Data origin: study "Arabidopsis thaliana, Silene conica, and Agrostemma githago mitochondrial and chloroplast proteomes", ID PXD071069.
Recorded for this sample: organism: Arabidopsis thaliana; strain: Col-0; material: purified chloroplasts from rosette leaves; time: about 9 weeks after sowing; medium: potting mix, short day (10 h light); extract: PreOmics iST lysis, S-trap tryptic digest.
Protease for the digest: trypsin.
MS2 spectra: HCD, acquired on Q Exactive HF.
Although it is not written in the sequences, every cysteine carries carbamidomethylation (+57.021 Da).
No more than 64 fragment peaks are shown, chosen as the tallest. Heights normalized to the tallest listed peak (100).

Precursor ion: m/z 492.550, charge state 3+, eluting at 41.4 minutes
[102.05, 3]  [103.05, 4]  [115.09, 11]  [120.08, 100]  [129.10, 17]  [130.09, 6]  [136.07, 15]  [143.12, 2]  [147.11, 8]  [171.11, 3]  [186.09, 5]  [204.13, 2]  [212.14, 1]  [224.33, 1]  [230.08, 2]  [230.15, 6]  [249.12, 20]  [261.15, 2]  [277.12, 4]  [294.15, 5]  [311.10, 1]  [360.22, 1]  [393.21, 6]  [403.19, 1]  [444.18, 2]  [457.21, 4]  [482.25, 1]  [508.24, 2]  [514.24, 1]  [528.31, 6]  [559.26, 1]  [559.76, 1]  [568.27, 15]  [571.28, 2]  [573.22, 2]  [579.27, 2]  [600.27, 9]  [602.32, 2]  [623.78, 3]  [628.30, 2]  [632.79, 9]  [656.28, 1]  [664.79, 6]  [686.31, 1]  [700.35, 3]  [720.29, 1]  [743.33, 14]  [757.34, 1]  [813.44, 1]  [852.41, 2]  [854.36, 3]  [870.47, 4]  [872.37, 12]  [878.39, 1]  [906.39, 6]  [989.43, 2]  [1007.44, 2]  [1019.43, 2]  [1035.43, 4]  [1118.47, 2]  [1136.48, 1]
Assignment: FEGDRDLADYM(ox)K
How sure: 0.90
PTMs: oxidation on M11 | Elemental formula: C63H94N16O23S | Calculated monoisotopic mass: 1474.6398 Da | Intensity explained: 69% | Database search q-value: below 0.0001 | Neutral mass: 1474.628 Da
Assigned peaks:
120.08: Imm-F
249.12: a(2)
129.10: y(1)-H2O
568.27: y(10)-CH4SO^2
136.07: Imm-Y
632.79: y(11)-CH4SO^2
600.27: y(10)^2
147.11: y(1)
393.21: y(3)-CH4SO
130.09: y(1)-NH3
230.15: y(2)-CH4SO
664.79: y(11)^2
294.15: y(2)
457.21: y(3)
277.12: b(2)
854.36: y(7)-NH3
102.05: Imm-E
444.18: internal-GDRD
508.24: y(4)-CH4SO
1019.43: b(9)
579.27: y(5)-CH4SO
514.24: y(8)^2
482.25: y(8)-CH4SO^2
720.29: b(6)
311.10: internal-YM(ox)
Looks chimeric with: IGLGDPAVNK/2 at m/z 492.28, with b(2) 171.11, y(2) 261.15, y(3) 360.22, y(5) 528.31, y(7) 700.35, y(8) 813.44, y(9) 870.47